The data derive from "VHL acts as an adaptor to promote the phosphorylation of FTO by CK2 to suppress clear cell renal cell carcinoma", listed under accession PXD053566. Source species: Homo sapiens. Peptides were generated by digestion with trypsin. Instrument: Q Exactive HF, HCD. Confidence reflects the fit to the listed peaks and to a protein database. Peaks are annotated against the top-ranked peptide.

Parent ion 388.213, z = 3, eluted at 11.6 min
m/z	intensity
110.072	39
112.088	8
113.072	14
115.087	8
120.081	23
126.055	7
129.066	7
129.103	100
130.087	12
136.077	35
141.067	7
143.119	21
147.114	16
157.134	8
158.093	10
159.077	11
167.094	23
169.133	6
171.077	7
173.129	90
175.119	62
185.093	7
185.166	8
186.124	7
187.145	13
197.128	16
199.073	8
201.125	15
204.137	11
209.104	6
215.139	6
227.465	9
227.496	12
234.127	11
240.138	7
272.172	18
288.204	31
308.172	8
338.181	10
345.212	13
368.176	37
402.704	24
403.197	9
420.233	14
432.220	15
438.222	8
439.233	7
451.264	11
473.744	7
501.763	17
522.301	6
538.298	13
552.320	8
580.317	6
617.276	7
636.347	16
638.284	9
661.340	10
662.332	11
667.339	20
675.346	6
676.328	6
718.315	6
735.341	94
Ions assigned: 175.119: y1 +R; 338.181: y2 +Y; 638.284: y4 +E[Carbamidomethyl]N; 735.341: y5 +P; 368.176: y5²⁺; 432.220: y6²⁺ +K; 538.298: y8²⁺ +LV; 201.125: b2 +SL; 158.093: y1-NH3; 718.315: y5-NH3; 173.129: a2; 112.088: imm(R-NH3); 136.077: imm(Y)
Putative peptide: SLVKPE[Carbamidomethyl]NYR
Confidence in the match: 0.75
Observed mass: 1161.617 Da